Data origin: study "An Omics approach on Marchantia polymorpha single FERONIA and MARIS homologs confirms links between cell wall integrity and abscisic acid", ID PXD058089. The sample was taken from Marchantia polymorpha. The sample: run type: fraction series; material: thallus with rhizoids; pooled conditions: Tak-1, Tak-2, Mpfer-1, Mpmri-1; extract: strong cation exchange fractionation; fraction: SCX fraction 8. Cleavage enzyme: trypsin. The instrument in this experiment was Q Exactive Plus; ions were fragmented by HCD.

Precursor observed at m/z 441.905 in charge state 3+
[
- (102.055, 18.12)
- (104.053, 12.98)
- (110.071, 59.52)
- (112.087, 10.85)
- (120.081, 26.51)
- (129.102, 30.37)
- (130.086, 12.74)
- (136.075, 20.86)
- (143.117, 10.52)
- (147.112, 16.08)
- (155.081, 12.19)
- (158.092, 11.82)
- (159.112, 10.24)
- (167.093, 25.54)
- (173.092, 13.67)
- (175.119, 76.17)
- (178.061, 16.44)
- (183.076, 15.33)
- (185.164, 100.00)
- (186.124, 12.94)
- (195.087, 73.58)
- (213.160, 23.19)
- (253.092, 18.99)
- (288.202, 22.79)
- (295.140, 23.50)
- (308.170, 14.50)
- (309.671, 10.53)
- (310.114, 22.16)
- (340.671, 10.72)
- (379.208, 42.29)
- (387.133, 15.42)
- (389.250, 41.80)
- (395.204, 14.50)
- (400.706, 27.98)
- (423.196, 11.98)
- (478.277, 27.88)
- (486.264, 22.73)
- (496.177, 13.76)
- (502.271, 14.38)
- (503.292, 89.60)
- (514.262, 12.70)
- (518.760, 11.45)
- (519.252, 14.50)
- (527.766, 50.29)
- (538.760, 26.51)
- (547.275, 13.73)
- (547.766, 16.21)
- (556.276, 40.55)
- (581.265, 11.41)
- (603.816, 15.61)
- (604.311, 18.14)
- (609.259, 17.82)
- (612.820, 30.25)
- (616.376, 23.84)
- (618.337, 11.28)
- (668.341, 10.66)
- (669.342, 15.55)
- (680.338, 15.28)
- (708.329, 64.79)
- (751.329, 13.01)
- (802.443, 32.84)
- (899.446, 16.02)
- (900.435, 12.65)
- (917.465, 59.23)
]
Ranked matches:
* VLGHN[Deamidated]GEINTLR [confident]
Modified residues: deamidation on N5; Elemental formula: C56H94N18O19; Intensity explained: 67%; Bond coverage: 10 of 11; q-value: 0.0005; Precursor neutral mass: 1322.693 Da; Order not shown by the fragments: G6-E7
Ions assigned: 102.055 is imm. E, 110.071 is imm. H, 112.087 is imm. R-NH3, 158.092 is y1-NH3, 167.093 is GH-CO internal, 175.119 is y1, 185.164 is a2, 186.124 is y3-H2O++, 195.087 is GH internal, 213.160 is b2, 253.092 is HN[Deamidated] internal, 288.202 is y2, 308.170 is LGH internal, 310.114 is GHN[Deamidated] internal, 389.250 is y3, 423.196 is LGHN[Deamidated] internal, 486.264 is y4-NH3, 503.292 is y4, 518.760 is b10++, 519.252 is y9-NH3++, 527.766 is y9++, 547.275 is y10-H2O++, 547.766 is y10-NH3++, 556.276 is y10++, 603.816 is y11-H2O++, 604.311 is y11-NH3++, 612.820 is y11++, 616.376 is y5, 680.338 is a7, 708.329 is b7, 802.443 is y7, 900.435 is y8-NH3, 917.465 is y8